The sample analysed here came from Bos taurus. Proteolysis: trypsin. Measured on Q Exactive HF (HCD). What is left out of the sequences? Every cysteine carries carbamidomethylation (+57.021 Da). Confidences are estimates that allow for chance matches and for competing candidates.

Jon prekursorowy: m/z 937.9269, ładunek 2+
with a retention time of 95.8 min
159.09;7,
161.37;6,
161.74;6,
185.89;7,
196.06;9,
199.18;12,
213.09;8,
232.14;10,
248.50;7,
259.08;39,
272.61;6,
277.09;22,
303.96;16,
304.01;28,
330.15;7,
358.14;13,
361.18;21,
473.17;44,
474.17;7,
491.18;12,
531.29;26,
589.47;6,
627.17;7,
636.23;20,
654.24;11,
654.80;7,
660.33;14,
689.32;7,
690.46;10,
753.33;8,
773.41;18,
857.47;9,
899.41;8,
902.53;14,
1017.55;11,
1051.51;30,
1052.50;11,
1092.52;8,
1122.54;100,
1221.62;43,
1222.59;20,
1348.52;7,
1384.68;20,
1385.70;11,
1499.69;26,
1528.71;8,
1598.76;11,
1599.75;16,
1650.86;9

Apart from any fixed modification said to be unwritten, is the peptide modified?
Affirmative: oxidation on M2.

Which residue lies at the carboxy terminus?
R, arginine.

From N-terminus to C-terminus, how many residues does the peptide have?
Its length is 16 residues.

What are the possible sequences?
EM[Oxidation]VDYVADYLEGIEGR (confident)

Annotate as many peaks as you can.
{"y10": 1122.54, "b4-H2O": 473.17, "y11": 1221.62, "b2-H2O": 259.08, "y9": 1051.51, "y5": 531.29, "y13": 1499.69, "b2": 277.09, "y3": 361.18, "y12": 1384.68, "b5-H2O": 636.23, "y7": 773.41, "y14 iso1": 1599.75, "y6": 660.33, "b3-H2O": 358.14, "b4": 491.18, "y14": 1598.76, "b5": 654.24, "y2": 232.14, "b6": 753.33, "b2-CH4SO": 213.09, "b6-CH4SO": 689.32}

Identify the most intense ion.
The peak at m/z 1122.54 is y10: the last 10 residues (ADYLEGIEGR), charge 1+.

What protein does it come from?
Aromatic-L-amino-acid decarboxylase (DDC, P27718), residues 12 to 27.

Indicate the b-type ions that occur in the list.
b2, b4, b5 and b6.